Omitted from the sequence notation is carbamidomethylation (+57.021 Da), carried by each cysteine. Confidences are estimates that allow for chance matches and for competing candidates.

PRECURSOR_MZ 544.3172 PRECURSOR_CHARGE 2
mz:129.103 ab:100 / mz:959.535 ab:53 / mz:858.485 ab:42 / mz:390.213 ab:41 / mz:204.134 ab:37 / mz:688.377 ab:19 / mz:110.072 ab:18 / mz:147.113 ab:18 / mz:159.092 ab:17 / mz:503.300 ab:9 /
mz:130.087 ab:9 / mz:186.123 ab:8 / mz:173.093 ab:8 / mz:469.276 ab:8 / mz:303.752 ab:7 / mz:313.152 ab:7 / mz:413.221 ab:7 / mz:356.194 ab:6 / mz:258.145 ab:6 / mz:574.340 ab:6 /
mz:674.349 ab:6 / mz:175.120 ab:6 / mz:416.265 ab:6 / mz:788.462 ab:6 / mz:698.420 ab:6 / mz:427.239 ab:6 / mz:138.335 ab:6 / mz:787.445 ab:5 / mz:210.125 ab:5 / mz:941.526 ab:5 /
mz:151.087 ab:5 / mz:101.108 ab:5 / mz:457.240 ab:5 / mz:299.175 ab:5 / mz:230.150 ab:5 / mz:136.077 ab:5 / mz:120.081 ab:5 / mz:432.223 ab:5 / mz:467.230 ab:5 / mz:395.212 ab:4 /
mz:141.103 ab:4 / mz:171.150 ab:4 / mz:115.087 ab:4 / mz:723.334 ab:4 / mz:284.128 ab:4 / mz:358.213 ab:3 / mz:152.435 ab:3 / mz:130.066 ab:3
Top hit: KTAVNALWGK - 99%
Mods: none
Formula: C50H82N14O13
Theoretical neutral mass: 1086.6186 Da
Error: +1.2 ppm
Explained intensity: 71%
Bonds covered: 9 of 9
Protein's organism: Homo sapiens
Measured neutral mass: 1086.620 Da
Peak assignments: 129.103 is y(1)-H2O, 959.535 is y(9), 858.485 is y(8), 390.213 is y(3), 204.134 is y(2), 688.377 is y(6), 147.113 is y(1), 159.092 is imm W, 503.300 is y(4), 130.087 is y(1)-NH3, 186.123 is y(2)-H2O, 173.093 is int TA, 356.194 is int AVNA, 574.340 is y(5), 698.420 is b(7), 787.445 is y(7), 941.526 is b(9), 101.108 is a(1), 230.150 is b(2)

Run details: The sample was obtained from Homo sapiens. The fragmentation method was HCD.